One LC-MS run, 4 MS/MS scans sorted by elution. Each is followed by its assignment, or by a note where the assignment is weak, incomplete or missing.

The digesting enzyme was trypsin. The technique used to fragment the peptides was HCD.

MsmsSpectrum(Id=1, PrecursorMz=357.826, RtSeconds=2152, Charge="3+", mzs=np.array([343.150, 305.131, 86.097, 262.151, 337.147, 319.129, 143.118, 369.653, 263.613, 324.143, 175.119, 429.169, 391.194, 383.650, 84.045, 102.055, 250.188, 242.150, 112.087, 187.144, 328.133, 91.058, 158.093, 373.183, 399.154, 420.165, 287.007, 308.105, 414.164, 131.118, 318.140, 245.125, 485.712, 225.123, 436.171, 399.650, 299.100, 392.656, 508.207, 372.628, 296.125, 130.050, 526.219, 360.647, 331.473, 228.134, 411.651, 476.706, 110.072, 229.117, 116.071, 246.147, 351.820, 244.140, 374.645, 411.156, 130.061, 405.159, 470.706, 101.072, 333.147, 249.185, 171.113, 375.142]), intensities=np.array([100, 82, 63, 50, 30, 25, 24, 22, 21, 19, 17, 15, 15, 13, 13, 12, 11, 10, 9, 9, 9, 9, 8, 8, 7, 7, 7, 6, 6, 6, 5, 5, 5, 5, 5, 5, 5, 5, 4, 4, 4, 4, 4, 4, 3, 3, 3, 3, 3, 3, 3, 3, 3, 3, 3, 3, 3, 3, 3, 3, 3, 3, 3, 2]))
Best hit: TLLEGEESR plus a calcium ion in place of two protons (+37.947 Da), site not determined - 90%
Labelled peaks:
175.119: y1
262.151: y2
391.194: y3
372.628: y6²⁺
429.169: y7²⁺
485.712: y8²⁺
324.143: y8³⁺
158.093: y1-NH3
244.140: y2-H2O
245.125: y2-NH3
373.183: y3-H2O
420.165: y7-H2O²⁺
476.706: y8-H2O²⁺
187.144: a2
351.820: p-H2O³⁺
84.045: immonium E-H2O
86.097: immonium L/I
102.055: immonium E
112.087: immonium R-NH3

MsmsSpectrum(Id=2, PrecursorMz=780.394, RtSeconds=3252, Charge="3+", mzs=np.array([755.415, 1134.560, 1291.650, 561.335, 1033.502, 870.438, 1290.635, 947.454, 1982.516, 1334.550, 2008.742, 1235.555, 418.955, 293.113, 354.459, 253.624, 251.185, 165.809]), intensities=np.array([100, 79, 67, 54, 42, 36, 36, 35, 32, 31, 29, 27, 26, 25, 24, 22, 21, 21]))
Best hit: KYSQGN[Deamidated]VTAVGVTYDGHTALTR - 65%; KYSQ[Deamidated]GNVTAVGVTYDGHTALTR - 15%; KYSQGNVTAVGVTYDGHTALTR at M+1 - 5%
Labelled peaks (first sequence):
561.335: y5
755.415: y7
870.438: y8
1033.502: y9
1134.560: y10
1290.635: y12

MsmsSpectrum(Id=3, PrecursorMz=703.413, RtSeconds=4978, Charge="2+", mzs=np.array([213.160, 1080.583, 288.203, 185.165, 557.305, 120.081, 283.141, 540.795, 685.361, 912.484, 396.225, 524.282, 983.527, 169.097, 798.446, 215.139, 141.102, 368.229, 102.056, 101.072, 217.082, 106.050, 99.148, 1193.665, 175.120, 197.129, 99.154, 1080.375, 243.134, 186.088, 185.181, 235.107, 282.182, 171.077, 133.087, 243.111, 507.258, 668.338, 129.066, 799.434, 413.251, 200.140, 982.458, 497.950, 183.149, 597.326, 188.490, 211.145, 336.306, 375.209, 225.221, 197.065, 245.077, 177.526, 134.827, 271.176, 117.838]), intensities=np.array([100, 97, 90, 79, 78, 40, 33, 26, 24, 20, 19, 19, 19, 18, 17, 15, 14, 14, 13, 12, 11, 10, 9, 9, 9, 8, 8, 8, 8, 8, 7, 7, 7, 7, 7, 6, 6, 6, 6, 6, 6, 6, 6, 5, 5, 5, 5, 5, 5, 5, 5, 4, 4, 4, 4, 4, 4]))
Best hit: LVLPANLQPGDLR - 99%
Labelled peaks:
175.120: y1
288.203: y2
557.305: y5
685.361: y6
798.446: y7
912.484: y8
983.527: y9
1080.583: y10
540.795: y10²⁺
1193.665: y11
213.160: b2
271.176: y2-NH3
668.338: y6-NH3
185.165: a2
141.102: int PA-CO
169.097: int PA
183.149: int LP-CO
186.088: int AN
211.145: int LP
282.182: int LPA
283.141: int PAN
396.225: int LPAN
524.282: int PANLQ
101.072: immonium Q

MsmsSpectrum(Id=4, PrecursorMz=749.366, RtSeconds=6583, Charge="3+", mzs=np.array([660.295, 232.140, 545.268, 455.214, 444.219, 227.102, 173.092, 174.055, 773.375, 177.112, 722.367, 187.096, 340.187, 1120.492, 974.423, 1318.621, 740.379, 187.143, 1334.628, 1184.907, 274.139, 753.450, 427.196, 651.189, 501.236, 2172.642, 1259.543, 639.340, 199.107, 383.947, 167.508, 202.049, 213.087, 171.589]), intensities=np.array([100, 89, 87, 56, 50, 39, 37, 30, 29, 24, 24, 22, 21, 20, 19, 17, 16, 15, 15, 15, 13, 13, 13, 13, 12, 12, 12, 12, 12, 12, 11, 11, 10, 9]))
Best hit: TATPEIDLTTLEWIDTPDGR at M+2 - 90%
Labelled peaks:
232.140: y2
444.219: y4
545.268: y5
660.295: y6
773.375: y7
173.092: b2
274.139: b3
427.196: y4-NH3
199.107: int TP
213.087: int PD
227.102: int PE
340.187: int PEI
455.214: int PEID